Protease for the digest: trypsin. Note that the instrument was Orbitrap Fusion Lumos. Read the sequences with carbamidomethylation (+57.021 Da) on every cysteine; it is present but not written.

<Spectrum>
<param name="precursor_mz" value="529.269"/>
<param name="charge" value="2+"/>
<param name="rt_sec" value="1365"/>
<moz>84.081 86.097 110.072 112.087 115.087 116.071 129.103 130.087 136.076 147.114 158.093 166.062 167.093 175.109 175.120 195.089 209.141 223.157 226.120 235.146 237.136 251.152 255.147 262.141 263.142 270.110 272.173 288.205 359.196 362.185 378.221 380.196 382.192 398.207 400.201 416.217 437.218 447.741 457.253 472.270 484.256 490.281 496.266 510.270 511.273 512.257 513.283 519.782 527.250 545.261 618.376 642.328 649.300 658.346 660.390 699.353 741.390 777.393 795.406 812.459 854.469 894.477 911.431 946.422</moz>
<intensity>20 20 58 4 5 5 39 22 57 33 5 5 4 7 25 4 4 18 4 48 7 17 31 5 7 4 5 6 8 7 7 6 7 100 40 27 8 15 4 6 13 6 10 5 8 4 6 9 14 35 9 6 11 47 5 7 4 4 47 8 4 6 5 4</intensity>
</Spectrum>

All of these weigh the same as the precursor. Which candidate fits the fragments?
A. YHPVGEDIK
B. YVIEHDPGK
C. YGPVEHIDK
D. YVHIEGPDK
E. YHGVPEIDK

Which one? D, YVHIEGPDK. b and y ions that find a matching peak: 4 for A, 9 for B, 5 for C, 16 for D and 5 for E.

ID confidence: 99%
Annotated peaks: 398.207 = y7²⁺, 110.072 = H immonium, 136.076 = Y immonium, 235.146 = a2, 795.406 = y7, 658.346 = y6, 400.201 = b3, 129.103 = y1-H2O, 545.261 = y5, 147.114 = y1, 416.217 = y4, 130.087 = y1-NH3, 86.097 = L/I immonium, 84.081 = K-NH3 immonium, 223.157 = int. HI-CO, 251.152 = int. HI, 447.741 = y8²⁺, 527.250 = y5-H2O, 437.218 = int. HIEG, 359.196 = y3, 263.142 = b2, 237.136 = int. VH, 699.353 = b6, 382.192 = b3-H2O, 362.185 = int. HIE-H2O, 894.477 = y8, 380.196 = int. HIE, 642.328 = b5, 513.283 = b4, 911.431 = b8, 262.141 = y2, 777.393 = y7-H2O, 270.110 = int. GPD, 209.141 = int. VH-CO